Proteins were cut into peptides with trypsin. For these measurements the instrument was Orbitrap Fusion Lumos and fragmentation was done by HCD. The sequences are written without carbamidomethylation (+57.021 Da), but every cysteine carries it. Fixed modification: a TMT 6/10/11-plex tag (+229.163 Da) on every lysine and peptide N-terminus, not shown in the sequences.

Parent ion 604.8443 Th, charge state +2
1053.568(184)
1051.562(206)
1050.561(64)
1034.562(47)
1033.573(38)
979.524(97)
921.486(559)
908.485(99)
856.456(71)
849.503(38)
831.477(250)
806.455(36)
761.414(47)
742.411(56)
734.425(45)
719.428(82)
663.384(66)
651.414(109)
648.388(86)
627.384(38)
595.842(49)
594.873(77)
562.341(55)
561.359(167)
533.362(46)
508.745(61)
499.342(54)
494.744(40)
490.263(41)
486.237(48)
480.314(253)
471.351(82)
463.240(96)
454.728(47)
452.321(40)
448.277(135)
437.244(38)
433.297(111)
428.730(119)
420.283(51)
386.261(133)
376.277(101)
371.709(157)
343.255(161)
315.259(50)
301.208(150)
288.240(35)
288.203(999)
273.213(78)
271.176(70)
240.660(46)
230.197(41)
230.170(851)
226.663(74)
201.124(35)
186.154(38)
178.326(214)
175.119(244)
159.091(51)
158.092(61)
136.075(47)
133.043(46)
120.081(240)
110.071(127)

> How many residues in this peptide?
A total of 9 residues.

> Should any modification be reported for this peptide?
The answer is no.

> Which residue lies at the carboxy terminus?
Residue: arginine (R).

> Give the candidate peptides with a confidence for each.
AFLSASDLR
ID confidence: 0.99

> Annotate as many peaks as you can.
ion	m/z
imm. F	120.081
y1-NH3	158.092
y1	175.119
int(LS)	201.124
tag ion	230.170
y2-NH3	271.176
a1	273.213
y2	288.203
b1	301.208
a2	420.283
b2	448.277
y4	490.263
a3	533.362
b3	561.359
parent-H2O++	595.842
b4	648.388
b5	719.428
y7	761.414
b6	806.455
y8	908.485
b7	921.486
b8	1034.562

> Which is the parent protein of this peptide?
Zinc finger protein 668 (ZNF668, Q96K58), residues 580 to 588.

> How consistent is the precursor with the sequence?
The deviation from the calculated m/z of 604.8455 is -1.9 ppm.

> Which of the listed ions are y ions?
y1, y2, y4, y7 and y8.

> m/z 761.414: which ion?
m/z 761.414 represents y7, namely the last 7 residues (LSASDLR), charge 1+.